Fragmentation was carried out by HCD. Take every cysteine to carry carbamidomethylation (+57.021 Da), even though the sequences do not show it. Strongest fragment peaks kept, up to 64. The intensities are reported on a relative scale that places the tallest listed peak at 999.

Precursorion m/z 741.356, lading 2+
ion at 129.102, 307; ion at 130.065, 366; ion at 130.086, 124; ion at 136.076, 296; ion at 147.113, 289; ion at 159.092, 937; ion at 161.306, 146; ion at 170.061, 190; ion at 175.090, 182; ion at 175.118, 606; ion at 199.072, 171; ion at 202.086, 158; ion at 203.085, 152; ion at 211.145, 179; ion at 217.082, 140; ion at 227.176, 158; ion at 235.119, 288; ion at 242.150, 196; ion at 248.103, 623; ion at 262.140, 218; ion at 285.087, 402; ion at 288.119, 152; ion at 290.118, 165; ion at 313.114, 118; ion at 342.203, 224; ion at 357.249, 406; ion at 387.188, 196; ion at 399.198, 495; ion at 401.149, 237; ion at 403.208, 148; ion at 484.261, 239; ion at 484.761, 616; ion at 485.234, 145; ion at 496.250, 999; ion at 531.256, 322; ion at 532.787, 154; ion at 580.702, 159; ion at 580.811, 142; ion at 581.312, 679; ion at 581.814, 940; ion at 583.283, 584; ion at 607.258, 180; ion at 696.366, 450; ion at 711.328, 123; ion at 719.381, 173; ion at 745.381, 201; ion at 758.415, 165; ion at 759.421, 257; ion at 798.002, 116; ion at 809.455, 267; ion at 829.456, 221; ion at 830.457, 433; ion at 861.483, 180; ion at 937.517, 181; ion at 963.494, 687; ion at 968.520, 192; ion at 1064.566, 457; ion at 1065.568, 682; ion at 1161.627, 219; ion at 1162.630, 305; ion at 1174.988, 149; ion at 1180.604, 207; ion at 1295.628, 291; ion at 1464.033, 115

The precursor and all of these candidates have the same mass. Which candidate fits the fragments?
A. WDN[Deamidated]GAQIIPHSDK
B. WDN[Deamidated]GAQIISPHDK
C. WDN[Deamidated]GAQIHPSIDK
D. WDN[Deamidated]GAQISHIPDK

(B)
Ion types: b and y; matched: 9 for A, 11 for B, 8 for C and 8 for D.

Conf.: 99%
Labelled peaks:
147.113  y1
262.140  y2
399.198  y3
496.250  y4
583.283  y5
696.366  y6
809.455  y7
937.517  y8
1065.568  y10
1180.604  y11
1295.628  y12
129.102  y1-H2O
130.086  y1-NH3
159.092  imm W